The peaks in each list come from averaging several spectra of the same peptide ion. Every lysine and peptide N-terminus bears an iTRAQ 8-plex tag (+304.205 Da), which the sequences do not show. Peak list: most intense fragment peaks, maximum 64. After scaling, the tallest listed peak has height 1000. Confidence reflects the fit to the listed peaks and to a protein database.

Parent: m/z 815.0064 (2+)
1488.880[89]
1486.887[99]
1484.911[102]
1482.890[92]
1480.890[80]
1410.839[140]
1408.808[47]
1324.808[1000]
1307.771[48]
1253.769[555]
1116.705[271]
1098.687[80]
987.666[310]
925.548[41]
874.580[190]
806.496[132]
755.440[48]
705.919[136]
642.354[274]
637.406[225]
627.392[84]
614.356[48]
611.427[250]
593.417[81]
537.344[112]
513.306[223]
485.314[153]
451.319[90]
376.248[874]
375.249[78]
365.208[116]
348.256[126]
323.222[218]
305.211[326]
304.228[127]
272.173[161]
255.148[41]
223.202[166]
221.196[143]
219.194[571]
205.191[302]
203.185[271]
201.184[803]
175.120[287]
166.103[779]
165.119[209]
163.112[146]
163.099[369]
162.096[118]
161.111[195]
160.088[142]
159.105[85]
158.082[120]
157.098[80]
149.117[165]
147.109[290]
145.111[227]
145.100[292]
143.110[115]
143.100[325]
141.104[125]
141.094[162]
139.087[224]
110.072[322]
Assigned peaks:
m/z 110.072: H immonium
m/z 175.120: y1
m/z 255.148: y2-NH3
m/z 272.173: y2
m/z 305.211: intact tag
m/z 348.256: a1
m/z 376.248: b1
m/z 485.314: a2
m/z 513.306: b2
m/z 614.356: a3
m/z 627.392: y8^2
m/z 642.354: b3
m/z 755.440: b4
m/z 806.496: prec-NH3^2
m/z 874.580: y5
m/z 925.548: b6
m/z 987.666: y6
m/z 1098.687: y7-H2O
m/z 1116.705: y7
m/z 1253.769: y8
Proposed peptide: AHELGLKPR
How sure: 99%
Elemental formula: C59[13C]14H125N21[15N]2O18 | Monoisotopic mass: 1627.9983 Da | Share of listed intensity explained: 32% | Protein's organism: Escherichia coli

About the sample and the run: Sampled organism(s): Escherichia coli. How were the ions fragmented? By HCD.